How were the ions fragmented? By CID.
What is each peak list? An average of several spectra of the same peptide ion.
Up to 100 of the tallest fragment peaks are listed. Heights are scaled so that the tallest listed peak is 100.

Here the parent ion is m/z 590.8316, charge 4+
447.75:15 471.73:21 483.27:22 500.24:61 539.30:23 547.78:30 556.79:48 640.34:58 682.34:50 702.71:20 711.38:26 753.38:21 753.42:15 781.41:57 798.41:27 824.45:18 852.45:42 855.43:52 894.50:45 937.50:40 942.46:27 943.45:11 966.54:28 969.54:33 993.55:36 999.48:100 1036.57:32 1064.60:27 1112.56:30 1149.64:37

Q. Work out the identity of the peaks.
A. y4 (539.30) | y5 (640.34) | y6 (711.38) | y7 (798.41) | y8 (855.43) | y9 (942.46) | y9²⁺ (471.73) | y10 (999.48) | y10²⁺ (500.24) | y11 (1112.56) | y11²⁺ (556.79) | b9 (937.50) | b10 (1036.57) | b11 (1149.64) | b15²⁺ (753.42) | y11-H2O²⁺ (547.78) | b18-NH3²⁺ (852.45) | PLREEG internal (682.34) | y9 M+1 (943.45)

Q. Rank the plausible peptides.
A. ALAPLREEGVLVLGSGSATHNLR
Probability correct: 0.99

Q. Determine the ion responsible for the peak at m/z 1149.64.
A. m/z 1149.64 is labelled b11, which refers to the first 11 residues (ALAPLREEGVL), charge 1+.

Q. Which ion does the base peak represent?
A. m/z 999.48 is due to y10, that is, the last 10 residues (GSGSATHNLR), charge 1+.